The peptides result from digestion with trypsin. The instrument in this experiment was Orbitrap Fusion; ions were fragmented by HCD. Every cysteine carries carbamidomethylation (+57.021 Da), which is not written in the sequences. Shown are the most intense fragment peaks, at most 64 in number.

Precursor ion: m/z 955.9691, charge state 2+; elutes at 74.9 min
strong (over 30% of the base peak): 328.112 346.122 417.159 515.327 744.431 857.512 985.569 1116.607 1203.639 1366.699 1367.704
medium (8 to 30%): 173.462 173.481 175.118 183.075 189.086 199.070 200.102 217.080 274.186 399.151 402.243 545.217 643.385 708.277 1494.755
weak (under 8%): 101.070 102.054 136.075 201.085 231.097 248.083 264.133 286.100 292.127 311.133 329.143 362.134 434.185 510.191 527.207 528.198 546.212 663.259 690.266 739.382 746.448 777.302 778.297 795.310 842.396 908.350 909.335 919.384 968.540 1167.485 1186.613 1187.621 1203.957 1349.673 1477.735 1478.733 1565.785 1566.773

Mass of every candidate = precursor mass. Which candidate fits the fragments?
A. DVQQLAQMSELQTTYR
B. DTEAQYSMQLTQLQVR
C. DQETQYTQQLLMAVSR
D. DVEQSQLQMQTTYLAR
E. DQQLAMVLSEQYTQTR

Best fit: B

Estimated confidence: 99%
Assigned peaks:
- 175.118: y1
- 274.186: y2
- 402.243: y3
- 515.327: y4
- 643.385: y5
- 744.431: y6
- 857.512: y7
- 985.569: y8
- 1116.607: y9
- 1203.639: y10
- 1366.699: y11
- 1494.755: y12
- 1565.785: y13
- 217.080: b2
- 346.122: b3
- 417.159: b4
- 545.217: b5
- 708.277: b6
- 795.310: b7
- 1167.485: b10
- 968.540: y8-NH3
- 1186.613: y10-NH3
- 1349.673: y11-NH3
- 1477.735: y12-NH3
- 199.070: b2-H2O
- 328.112: b3-H2O
- 399.151: b4-H2O
- 527.207: b5-H2O
- 690.266: b6-H2O
- 777.302: b7-H2O
- 189.086: a2
- 183.075: int. EA-H2O
- 200.102: int. AQ
- 201.085: int. EA
- 231.097: int. TE
- 264.133: int. QY-CO
- 292.127: int. QY
- 311.133: int. EAQ-H2O
- 329.143: int. EAQ
- 101.070: imm Q
- 102.054: imm E
- 136.075: imm Y
- 1187.621: y10-NH3 13C
- 1367.704: y11 13C
- 1478.733: y12-NH3 13C